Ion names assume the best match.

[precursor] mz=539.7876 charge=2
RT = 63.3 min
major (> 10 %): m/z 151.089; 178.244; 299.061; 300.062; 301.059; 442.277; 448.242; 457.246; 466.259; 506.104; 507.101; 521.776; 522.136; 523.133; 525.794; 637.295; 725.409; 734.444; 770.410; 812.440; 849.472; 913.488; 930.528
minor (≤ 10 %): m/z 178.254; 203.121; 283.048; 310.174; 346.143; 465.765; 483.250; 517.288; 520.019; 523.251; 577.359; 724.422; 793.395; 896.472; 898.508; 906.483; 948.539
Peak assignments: 442.277 b4; 448.242 b8-H2O++; 457.246 b8++; 637.295 y5; 725.409 b6; 793.395 y6; 812.440 b7; 906.483 y7; 913.488 b8
First choice: ATIRPWSTF
Confidence in the match: 0.99
Alternatives: none close
PTMs: none
Theoretical neutral mass: 1077.5607 Da
Error: -0.1 ppm
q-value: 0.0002
Protein: Prenylated Rab acceptor protein 1 (RABAC1, Q9UI14)
Protein positions: 40-48
Order not shown by the fragments: A1-T2, P5-W6
Another precursor seems to contribute: MVDPLLTKY/2 at m/z 540.29, with 310.174 y2; 346.143 b3; 734.444 y6; 770.410 b7; 849.472 y7; 898.508 b8; 948.539 y8

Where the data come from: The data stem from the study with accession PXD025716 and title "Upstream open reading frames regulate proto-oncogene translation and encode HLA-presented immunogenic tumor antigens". The sample was prepared from Homo sapiens. The spectra come from peptides that were not subjected to protease digestion. The method of fragmentation was CID.